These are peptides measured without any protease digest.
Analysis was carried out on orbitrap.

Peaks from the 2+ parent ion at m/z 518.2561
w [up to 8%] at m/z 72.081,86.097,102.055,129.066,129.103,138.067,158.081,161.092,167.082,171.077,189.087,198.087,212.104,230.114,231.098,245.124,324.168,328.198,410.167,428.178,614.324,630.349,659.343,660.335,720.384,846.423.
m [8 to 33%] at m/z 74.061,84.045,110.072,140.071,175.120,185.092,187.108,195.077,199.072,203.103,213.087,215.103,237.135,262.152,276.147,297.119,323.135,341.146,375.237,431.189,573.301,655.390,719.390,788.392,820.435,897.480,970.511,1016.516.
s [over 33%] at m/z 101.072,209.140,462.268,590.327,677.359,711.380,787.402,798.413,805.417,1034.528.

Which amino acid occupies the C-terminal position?
It is arginine (R).

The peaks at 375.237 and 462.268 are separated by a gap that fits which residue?
It works out to 87.031, which fits serine (S) (residue mass 87.032).

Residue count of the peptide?
9 residues in total.

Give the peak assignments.
74.061 → Imm-T
84.045 → Imm-E-H2O
86.097 → Imm-L/I
101.072 → Imm-Q
102.055 → a1
175.120 → y1
203.103 → a2
213.087 → b2-H2O
231.098 → b2
245.124 → y2-NH3
262.152 → y2
341.146 → b3-H2O
375.237 → y3
428.178 → b4-H2O
431.189 → internal QSQS
462.268 → y4
573.301 → y5-NH3
590.327 → y5
659.343 → y6-H2O
660.335 → y6-NH3
677.359 → y6
787.402 → y7-H2O
788.392 → y7-NH3
805.417 → y7

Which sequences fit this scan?
ETQSQSLSR (99%)

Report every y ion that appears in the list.
y1, y2, y3, y4, y5, y6 and y7.

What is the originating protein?
Ubiquitin conjugation factor E4 B (UBE4B, O95155), residues 94 to 102.